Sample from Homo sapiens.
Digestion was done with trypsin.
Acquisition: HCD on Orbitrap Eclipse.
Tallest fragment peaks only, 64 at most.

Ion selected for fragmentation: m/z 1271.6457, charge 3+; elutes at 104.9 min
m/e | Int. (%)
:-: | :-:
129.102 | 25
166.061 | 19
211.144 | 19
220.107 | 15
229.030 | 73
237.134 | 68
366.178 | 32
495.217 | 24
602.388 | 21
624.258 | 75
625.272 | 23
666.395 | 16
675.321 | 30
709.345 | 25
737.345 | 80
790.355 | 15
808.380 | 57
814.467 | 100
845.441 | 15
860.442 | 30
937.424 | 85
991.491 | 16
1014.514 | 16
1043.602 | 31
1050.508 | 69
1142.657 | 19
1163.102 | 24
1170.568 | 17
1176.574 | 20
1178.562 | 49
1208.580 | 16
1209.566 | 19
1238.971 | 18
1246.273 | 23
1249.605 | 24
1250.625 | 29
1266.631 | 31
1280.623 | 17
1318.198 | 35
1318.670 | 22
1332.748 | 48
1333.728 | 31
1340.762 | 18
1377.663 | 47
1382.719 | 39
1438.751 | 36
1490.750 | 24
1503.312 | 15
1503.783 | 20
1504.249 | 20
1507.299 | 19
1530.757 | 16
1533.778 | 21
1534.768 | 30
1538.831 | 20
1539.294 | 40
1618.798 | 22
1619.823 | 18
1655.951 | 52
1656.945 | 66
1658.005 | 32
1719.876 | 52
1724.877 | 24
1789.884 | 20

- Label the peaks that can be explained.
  {"602.388": "y6", "814.467": "y8 +PD", "1043.602": "y10 +TK", "1533.778": "y14", "1719.876": "y16 +SV", "860.442": "y16++", "1318.198": "y24++", "1438.751": "y26++ +LQ", "237.134": "b2 +VH", "366.178": "b3 +E", "495.217": "b4 +E", "624.258": "b5 +E", "737.345": "b6 +I", "808.380": "b7 +A", "937.424": "b8 +E", "1050.508": "b9 +L", "1178.562": "b10 +Q", "1249.605": "b11 +A", "1377.663": "b12 +Q", "1490.750": "b13 +I", "1618.798": "b14 +Q", "129.102": "y1-H2O", "709.345": "a6"}

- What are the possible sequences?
  VHEEEIAELQAQIQYAQISVEM[Oxidation]DVTKPDLSAALK [99%]

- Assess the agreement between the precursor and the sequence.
  theoretical_mz=1271.6469; error=-1.0 ppm.